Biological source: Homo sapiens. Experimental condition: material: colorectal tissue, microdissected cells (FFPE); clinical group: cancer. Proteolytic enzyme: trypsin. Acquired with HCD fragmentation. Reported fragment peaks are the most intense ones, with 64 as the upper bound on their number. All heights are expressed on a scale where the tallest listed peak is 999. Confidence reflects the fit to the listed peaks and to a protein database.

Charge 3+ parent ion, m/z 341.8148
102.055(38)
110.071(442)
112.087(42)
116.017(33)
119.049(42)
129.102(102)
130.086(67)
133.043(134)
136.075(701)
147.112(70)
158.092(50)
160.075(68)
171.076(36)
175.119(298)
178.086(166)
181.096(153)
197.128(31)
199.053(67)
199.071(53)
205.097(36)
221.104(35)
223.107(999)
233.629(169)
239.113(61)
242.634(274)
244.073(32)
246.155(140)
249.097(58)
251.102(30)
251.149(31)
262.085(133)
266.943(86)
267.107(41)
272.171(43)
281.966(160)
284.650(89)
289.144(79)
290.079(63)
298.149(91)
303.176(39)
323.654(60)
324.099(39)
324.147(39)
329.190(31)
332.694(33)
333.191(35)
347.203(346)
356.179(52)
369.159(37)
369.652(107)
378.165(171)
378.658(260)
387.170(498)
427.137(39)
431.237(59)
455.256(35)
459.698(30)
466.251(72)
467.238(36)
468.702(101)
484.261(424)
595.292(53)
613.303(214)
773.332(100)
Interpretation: SYC(+57.02)EHTAR - very high
Theoretical neutral mass: 1022.4240 Da | Source protein: Transcription initiation factor TFIID subunit 8 (TAF8, Q7Z7C8) | Location: 78-85 | Stretches of unproven order: none
Assigned peaks: {"y1": 175.119, "y2": 246.155, "y3": 347.203, "y4": 484.261, "y4++": 242.634, "y5": 613.303, "y6": 773.332, "y6++": 387.170, "y7++": 468.702, "b2": 251.102, "y1-NH3": 158.092, "y3-H2O": 329.190, "y4-H2O": 466.251, "y4-NH3": 467.238, "y4-H2O++": 233.629, "y5-H2O": 595.292, "y5-H2O++": 298.149, "y6-H2O++": 378.165, "y6-NH3++": 378.658, "y7-H2O++": 459.698, "a2": 223.107, "internal HT-H2O": 221.104, "internal HT": 239.113, "internal EH-H2O": 249.097, "internal C(+57.02)E-CO": 262.085, "internal EH": 267.107, "internal C(+57.02)E": 290.079, "internal YC(+57.02)": 324.099, "internal C(+57.02)EH": 427.137, "imm E": 102.055, "imm H": 110.071, "imm R-NH3": 112.087, "imm C(cam)": 133.043, "imm Y": 136.075}